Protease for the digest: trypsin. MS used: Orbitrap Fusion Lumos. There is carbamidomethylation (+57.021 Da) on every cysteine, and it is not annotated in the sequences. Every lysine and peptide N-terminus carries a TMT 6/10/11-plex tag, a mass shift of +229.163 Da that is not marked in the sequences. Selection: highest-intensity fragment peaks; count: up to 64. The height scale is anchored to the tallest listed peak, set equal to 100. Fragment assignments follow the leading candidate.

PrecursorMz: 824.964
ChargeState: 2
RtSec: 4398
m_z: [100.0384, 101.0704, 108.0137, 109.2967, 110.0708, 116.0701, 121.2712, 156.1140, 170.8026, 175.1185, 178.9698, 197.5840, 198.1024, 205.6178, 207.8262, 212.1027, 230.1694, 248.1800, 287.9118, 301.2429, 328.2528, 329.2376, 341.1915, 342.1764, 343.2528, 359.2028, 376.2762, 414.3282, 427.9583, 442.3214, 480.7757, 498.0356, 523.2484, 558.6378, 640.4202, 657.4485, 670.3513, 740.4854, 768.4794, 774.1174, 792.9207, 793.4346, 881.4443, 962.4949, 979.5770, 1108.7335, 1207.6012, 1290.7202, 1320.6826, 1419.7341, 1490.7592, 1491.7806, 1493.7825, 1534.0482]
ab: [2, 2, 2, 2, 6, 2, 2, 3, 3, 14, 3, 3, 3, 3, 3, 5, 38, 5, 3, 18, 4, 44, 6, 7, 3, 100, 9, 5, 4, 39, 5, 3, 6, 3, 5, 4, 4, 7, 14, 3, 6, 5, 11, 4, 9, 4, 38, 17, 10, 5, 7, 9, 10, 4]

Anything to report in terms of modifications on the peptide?
No, nothing to report.

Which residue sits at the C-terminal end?
R (arginine).

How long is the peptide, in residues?
13 residues long.

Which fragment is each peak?
175.1185 (y1 +R); 359.2028 (y3 +PS); 670.3513 (y6 +PVD); 881.4443 (y8 +PN); 1207.6012 (y11 +PTQ); 1320.6826 (y12 +L); 329.2376 (b1 +V); 442.3214 (b2 +L); 640.4202 (b4 +PT); 768.4794 (b5 +Q); 979.5770 (b7 +PN); 1290.7202 (b10 +PVD); 341.1915 (y3-H2O); 342.1764 (y3-NH3); 301.2429 (a1); 414.3282 (a2); 740.4854 (a5); 212.1027 (internal PN); 523.2484 (internal PNPVD); 101.0704 (immonium Q); 230.1694 (whole tag)

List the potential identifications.
VLPTQPNPVDPSR
Confidence: near certain, 99%

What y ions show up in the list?
y1, y3, y6, y8, y11 and y12.

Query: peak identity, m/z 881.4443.
You are looking at y8 at m/z 881.4443, which corresponds to the last 8 residues (PNPVDPSR), charge 1+.

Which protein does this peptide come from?
ER membrane protein complex subunit 1 (EMC1, A0ABI7ZPV3), residues 300 to 312.